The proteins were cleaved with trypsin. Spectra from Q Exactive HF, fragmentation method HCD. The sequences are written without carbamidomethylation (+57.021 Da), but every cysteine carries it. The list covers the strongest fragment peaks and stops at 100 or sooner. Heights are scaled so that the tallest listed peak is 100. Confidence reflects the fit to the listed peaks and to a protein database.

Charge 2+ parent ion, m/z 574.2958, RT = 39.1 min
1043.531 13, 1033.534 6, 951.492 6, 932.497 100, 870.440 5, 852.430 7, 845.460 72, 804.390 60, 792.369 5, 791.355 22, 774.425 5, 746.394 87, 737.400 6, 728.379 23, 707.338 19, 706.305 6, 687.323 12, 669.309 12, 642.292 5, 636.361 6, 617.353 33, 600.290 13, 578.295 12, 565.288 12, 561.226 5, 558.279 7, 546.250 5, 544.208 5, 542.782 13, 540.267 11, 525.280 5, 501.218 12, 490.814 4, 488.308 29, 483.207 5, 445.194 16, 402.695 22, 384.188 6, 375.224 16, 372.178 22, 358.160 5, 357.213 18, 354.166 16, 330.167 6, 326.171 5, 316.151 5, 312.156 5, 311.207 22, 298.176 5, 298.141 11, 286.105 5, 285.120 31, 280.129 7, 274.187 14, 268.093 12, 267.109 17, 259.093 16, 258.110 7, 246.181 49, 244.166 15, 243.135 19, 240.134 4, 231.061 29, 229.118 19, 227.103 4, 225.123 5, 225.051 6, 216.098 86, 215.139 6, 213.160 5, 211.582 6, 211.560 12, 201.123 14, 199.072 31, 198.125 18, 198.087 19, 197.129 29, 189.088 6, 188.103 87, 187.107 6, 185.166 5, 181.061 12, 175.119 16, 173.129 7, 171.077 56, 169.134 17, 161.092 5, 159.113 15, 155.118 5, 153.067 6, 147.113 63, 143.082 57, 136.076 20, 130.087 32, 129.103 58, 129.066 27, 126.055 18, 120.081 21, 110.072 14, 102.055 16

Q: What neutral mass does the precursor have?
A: It comes to 1146.577 Da, via (m/z − 1.00728) × 2.

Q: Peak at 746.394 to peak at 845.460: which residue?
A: gap=99.066; residue=valine (V); residue mass=99.068

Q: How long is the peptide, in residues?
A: 10 residues long.

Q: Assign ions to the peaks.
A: y1 147.113, y2 246.181, y3 375.224, y4 488.308, y5 617.353, y6 746.394, y7 845.460, y8 932.497, y9 1033.534, b2 216.098, y1-H2O 129.103, y1-NH3 130.087, y3-H2O 357.213, y6-H2O 728.379, b2-H2O 198.087, b2-NH3 199.072, b3-H2O 285.120, b3-NH3 286.105, b4-H2O 384.188, a2 188.103, precursor-H2O²⁺ 565.288, int(SV-CO) 159.113, int(TS-CO) 161.092, int(TS-H2O) 171.077, int(SV) 187.107, int(TS) 189.088, int(VE-CO) 201.123, int(EL-CO) 215.139, int(EL-H2O) 225.123, int(VE) 229.118, int(EL) 243.135, int(EE) 259.093, int(SVE-H2O) 298.141, int(SVE) 316.151, int(EEL-H2O) 354.166, int(VEE) 358.160, int(EEL) 372.178, int(SVEE) 445.194, int(EELE) 501.218, imm. E 102.055

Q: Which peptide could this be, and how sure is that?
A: NTSVEELEVK
P(correct): 99%
Lower-ranked matches: none close

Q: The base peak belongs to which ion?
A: The signal at m/z 932.497 is annotated y8: the last 8 residues (SVEELEVK), charge 1+.

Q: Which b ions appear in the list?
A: b2.

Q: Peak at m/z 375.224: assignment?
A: m/z 375.224 is y3: the last 3 residues (EVK), charge 1+.

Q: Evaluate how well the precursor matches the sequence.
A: Computed m/z 574.2957, giving +0.2 ppm error.